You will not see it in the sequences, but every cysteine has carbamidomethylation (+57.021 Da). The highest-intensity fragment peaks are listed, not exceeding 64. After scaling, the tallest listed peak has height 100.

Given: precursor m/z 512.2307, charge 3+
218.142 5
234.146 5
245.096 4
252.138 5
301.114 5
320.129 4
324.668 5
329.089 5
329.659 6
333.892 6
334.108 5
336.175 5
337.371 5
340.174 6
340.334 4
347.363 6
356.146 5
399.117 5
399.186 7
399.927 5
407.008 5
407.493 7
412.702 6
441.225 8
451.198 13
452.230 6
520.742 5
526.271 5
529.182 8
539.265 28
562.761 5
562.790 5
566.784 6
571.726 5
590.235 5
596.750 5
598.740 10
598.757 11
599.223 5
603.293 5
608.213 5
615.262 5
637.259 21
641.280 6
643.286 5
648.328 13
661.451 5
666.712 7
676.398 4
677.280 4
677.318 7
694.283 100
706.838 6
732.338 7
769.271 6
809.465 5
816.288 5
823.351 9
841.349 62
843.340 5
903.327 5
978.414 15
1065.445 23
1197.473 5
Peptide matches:
1. QPIMSHFGGEGCSK - 99%
Modified residues: only the fixed ones; Chemical formula: C64H99N19O21S2; Theoretical neutral mass: 1533.6704 Da; Precursor error: -0.1 ppm; Intensity explained: 52%; Backbone bonds with an ion: 8 of 13; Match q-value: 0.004; Stretches of unproven order: Q1-I3, G9-E10, G11-C12, S13-K14
Labelled peaks: 694.28 -> y7 | 841.35 -> y8 | 539.27 -> b5-18 | 1065.45 -> y10 | 637.26 -> y6 | 978.41 -> y9 | 451.20 -> y4 | 598.74 -> y11^2 | 823.35 -> y8-18 | 677.32 -> b6-17 | 452.23 -> b4-18 | 590.24 -> y11-17^2 | 234.15 -> y2 | 301.11 -> GGEG internal

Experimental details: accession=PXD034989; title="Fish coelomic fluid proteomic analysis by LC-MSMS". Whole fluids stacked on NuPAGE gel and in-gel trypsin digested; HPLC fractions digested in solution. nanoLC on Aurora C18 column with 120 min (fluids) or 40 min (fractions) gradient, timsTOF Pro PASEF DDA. Enzyme: trypsin. Instrument | timsTOF Pro.